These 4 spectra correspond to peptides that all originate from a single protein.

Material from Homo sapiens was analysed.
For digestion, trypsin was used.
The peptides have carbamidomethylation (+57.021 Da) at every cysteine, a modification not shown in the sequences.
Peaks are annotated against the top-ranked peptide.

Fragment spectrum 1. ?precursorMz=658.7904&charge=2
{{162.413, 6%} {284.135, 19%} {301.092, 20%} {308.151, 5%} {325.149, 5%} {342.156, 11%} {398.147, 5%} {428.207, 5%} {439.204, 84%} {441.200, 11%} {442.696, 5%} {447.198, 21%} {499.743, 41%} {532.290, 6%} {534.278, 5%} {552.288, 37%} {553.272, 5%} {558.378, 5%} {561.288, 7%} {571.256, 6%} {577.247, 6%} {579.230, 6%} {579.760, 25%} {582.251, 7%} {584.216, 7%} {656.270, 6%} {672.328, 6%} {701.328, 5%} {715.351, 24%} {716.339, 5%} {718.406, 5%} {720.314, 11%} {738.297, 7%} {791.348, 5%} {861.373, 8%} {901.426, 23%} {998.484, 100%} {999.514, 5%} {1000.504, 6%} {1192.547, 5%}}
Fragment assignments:
- 342.156: y2
- 439.204: y3
- 552.288: y4
- 715.351: y5
- 901.426: y6
- 998.484: y7
- 499.743: y7++
- 579.760: y8++
- 534.278: y4-H2O
- 301.092: b3-H2O
- 398.147: b4-H2O
- 584.216: b5-H2O
- 284.135: internal PW
- 447.198: internal PWY
Shortlist:
1. ASCPWYLPWH | 0.99

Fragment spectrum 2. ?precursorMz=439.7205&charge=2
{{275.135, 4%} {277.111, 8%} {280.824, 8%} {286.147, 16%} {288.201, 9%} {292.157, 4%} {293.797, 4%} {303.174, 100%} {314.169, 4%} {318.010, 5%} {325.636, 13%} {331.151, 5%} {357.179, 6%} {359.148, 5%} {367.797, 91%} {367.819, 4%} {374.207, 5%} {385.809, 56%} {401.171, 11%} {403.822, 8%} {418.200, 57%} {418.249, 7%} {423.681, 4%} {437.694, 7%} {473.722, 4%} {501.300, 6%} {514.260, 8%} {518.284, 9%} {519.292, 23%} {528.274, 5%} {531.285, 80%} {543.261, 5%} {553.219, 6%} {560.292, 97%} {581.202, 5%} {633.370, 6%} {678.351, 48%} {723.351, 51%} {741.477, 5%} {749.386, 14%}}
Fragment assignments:
- 303.174: y2
- 418.200: y3
- 531.285: y4
- 678.351: y5
- 749.386: y6
- 286.147: y2-NH3
- 401.171: y3-NH3
- 514.260: y4-NH3
Shortlist:
1. EAFLDQR | 0.99

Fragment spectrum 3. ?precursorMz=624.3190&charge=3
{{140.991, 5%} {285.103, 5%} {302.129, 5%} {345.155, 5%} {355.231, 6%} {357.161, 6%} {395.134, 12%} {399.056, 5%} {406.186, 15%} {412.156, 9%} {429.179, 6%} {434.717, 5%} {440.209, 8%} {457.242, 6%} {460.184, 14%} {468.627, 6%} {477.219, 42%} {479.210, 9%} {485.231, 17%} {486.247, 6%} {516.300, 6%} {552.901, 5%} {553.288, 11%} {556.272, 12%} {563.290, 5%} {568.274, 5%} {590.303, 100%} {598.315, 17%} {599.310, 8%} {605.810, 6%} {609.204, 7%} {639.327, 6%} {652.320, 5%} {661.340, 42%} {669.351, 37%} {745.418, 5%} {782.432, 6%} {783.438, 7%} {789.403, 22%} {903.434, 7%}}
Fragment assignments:
- 406.186: y3
- 477.219: y4
- 590.303: y5
- 661.340: y6
- 789.403: y7
- 903.434: y8
- 485.231: b5
- 598.315: b6
- 669.351: b7
- 782.432: b8
- 652.320: b7-NH3
Shortlist:
1. LGDQALALWNQALAACR | 0.99

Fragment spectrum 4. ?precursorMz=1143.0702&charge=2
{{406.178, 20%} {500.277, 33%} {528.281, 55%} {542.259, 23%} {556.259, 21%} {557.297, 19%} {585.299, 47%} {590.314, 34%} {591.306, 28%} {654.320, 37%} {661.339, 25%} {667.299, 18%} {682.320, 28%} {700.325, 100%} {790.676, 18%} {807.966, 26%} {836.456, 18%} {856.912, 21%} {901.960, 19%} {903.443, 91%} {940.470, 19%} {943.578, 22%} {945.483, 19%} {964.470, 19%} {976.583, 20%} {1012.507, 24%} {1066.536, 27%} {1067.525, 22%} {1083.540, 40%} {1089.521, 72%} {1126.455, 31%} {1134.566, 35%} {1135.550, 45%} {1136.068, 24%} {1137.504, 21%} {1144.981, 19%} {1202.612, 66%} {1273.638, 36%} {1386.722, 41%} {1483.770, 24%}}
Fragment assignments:
- 661.339: y6
- 903.443: y8
- 1089.521: y9
- 1202.612: y10
- 1273.638: y11
- 1386.722: y12
- 528.281: b5
- 585.299: b6
- 700.325: b7
- 1012.507: b10
- 1083.540: b11
- 682.320: b7-H2O
- 1134.566: precursor-NH3++
Shortlist:
1. PGPYLGDQALALWNQALAACR | 0.99

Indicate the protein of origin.
Gastric inhibitory polypeptide receptor (GIPR, P48546).

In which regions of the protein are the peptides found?
ASCPWYLPWH (82-91), EAFLDQR (125-131), PGPYLGDQALALWNQALAACR (197-217), LGDQALALWNQALAACR (201-217).

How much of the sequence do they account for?
Residue count: 38 covered of 466 total (8%).